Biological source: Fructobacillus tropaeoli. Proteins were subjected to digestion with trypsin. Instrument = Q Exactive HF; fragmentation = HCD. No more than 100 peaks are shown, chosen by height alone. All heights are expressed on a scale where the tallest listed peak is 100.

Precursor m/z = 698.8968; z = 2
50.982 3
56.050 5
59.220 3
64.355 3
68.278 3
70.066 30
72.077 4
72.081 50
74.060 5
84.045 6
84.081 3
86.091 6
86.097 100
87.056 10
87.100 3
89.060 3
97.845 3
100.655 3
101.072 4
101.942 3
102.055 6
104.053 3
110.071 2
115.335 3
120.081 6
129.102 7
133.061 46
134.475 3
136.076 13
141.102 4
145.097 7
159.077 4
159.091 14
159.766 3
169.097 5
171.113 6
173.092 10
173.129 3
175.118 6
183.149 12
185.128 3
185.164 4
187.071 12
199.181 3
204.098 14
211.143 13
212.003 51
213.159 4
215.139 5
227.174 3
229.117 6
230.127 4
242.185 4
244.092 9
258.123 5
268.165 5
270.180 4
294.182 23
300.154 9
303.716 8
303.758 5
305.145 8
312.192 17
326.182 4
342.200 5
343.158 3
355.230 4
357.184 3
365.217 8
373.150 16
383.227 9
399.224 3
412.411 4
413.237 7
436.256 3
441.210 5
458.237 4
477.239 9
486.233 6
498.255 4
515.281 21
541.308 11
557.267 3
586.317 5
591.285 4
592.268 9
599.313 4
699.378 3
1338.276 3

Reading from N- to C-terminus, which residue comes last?
N = asparagine.

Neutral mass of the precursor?
(m/z − 1.00728) × 2 = 1395.779 Da.

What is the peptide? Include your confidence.
WADLIVLAPLTAN
Certainty: almost certain, 99%

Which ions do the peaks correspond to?
70.066 imm. P, 72.081 imm. V, 74.060 imm. T, 86.097 imm. L/I, 87.056 imm. N, 87.100 imm. L/I+i, 133.061 y1, 141.102 internal-AP-CO, 145.097 internal-TA-CO, 159.091 imm. W, 169.097 internal-AP, 173.092 internal-TA, 183.149 internal-PL-CO, 185.128 internal-LA, 185.164 internal-IV-CO, 187.071 y2-NH3, 199.181 internal-LI-CO, 204.098 y2, 211.143 internal-PL, 213.159 internal-IV, 215.139 internal-LT, 227.174 internal-LI, 229.117 internal-DL, 230.127 a2, 258.123 b2, 294.182 internal-PLT-H2O, 300.154 internal-ADL, 305.145 y3, 312.192 internal-PLT, 342.200 internal-DLI, 373.150 b3, 383.227 internal-APLT, 413.237 internal-ADLI, 458.237 a4, 486.233 b4, 498.255 y5-NH3, 515.281 y5, 586.317 y6, 599.313 b5